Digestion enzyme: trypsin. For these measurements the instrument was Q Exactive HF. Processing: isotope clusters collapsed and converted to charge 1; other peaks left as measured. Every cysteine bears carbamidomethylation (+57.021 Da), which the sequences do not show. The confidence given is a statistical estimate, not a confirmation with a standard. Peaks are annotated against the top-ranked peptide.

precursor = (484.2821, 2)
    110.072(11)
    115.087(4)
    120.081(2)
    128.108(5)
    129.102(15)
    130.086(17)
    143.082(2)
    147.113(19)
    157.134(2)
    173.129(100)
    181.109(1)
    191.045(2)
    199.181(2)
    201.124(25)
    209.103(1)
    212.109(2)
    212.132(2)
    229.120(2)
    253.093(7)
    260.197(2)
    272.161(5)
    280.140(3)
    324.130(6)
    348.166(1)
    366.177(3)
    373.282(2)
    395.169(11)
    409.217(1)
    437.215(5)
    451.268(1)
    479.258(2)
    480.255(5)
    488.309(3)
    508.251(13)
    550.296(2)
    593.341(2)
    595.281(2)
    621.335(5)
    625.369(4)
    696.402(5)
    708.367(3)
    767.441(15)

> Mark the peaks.
110.07 imm(H); 115.09 internal-AA-CO; 129.10 y1-H2O; 130.09 y1-NH3; 143.08 internal-AA; 147.11 y1; 173.13 a2; 181.11 internal-AH-CO; 201.12 b2; 209.10 internal-AH; 229.12 internal-DL; 253.09 internal-HD; 260.20 y2; 272.16 b3; 280.14 internal-AAH; 324.13 internal-AHD; 366.18 internal-HDL; 373.28 y3; 395.17 internal-AAHD; 437.22 internal-AHDL; 479.26 internal-HDLI; 480.26 b5; 488.31 y4; 595.28 b6; 625.37 y5; 696.40 y6; 708.37 b7; 767.44 y7

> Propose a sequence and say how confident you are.
SLAAHDLIK (prob. 0.99)

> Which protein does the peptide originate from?
Predicted RNA-binding protein containing KH domain (H16_A2449, Q0K8Y3), residues 43 to 51.

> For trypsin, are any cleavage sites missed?
Zero.

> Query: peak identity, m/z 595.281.
Ion b6 is the peak at m/z 595.281: the first 6 residues (SLAAHD), charge 1+.